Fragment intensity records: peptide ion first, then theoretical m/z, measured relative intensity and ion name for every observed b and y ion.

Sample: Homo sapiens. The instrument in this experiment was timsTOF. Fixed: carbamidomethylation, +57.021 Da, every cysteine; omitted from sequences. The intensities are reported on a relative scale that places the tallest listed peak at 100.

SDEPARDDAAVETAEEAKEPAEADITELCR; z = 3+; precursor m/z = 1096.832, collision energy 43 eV
771.327 19 b(7)
779.337 67 b(15)++
791.408 28 y(6)
843.858 7 b(16)++
886.354 21 b(8)
1007.945 32 b(19)++
1274.604 100 y(11)
1357.587 20 b(13)
1403.647 65 y(12)

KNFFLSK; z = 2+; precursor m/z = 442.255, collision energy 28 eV
347.229 53 y(3)
390.214 59 b(3)
494.297 71 y(4)
537.282 96 b(4)
641.366 100 y(5)
650.366 86 b(5)
737.398 43 b(6)
755.409 79 y(6)

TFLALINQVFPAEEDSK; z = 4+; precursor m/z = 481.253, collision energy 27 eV
362.207 54 b(3)
433.245 50 b(4)
546.329 55 b(5)
575.275 97 y(10)++
632.296 100 y(11)++
659.413 54 b(6)
688.838 78 y(12)++
745.380 77 y(13)++
780.899 67 y(14)++

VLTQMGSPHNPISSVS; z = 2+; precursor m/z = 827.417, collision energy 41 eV
314.207 78 b(3)
442.266 41 b(4)
573.307 71 b(5)
589.319 100 y(6)
630.328 76 b(6)
717.360 75 b(7)
814.413 48 b(8)
937.474 38 y(9)
951.472 65 b(9)
1065.515 47 b(10)
1081.527 38 y(11)
1162.567 64 b(11)
1212.568 45 y(12)
1340.626 44 y(13)

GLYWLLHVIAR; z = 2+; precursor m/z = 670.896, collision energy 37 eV
334.176 100 b(3)
520.255 74 b(4)
708.452 100 y(6)
821.536 89 y(7)
1007.615 55 y(8)

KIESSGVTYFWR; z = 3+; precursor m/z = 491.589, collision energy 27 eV
361.198 39 y(2)
436.227 48 y(6)++
508.253 50 y(8)++
508.267 19 y(3)
602.314 32 b(6)
671.330 58 y(4)
701.383 43 b(7)
772.378 100 y(5)